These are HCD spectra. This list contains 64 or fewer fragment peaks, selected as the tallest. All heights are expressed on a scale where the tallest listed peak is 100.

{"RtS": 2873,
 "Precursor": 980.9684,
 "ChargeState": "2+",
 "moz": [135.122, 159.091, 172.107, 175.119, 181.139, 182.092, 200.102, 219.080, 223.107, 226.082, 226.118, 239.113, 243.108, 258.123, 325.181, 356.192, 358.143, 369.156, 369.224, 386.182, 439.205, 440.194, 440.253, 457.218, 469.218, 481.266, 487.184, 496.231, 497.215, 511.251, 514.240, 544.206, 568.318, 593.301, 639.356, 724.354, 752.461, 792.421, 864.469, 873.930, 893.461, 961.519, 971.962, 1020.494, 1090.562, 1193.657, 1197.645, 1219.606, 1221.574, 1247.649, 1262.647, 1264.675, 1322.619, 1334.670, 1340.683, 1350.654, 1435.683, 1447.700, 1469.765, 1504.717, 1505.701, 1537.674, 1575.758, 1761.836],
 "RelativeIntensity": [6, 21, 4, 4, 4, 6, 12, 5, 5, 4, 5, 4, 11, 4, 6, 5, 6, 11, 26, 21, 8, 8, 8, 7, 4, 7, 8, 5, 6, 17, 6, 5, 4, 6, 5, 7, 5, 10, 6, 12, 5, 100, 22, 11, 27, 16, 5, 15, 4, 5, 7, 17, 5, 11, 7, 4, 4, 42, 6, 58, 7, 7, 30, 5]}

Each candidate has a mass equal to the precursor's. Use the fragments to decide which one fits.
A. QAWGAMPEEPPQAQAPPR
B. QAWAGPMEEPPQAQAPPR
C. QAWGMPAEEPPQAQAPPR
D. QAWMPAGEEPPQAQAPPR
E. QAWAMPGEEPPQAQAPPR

B = QAWAGPMEEPPQAQAPPR.

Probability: 99%
Annotation: y(1) = 175.119, y(3) = 369.224, y(5) = 568.318, y(6) = 639.356, y(8) = 864.469, y(9) = 961.519, y(9)^2 = 481.266, y(10) = 1090.562, y(11) = 1219.606, y(12) = 1350.654, y(13) = 1447.700, y(13)^2 = 724.354, y(14) = 1504.717, y(15) = 1575.758, y(16) = 1761.836, b(2) = 200.102, b(3) = 386.182, b(4) = 457.218, b(5) = 514.240, b(2)-H2O = 182.092, b(3)-NH3 = 369.156, b(4)-H2O = 439.205, b(4)-NH3 = 440.194, b(5)-H2O = 496.231, b(5)-NH3 = 497.215, a(2) = 172.107, parent-H2O^2 = 971.962, internal PQ = 226.118, internal AW = 258.123, internal PME = 358.143, internal PMEE = 487.184, internal PPQAQA = 593.301, W immonium = 159.091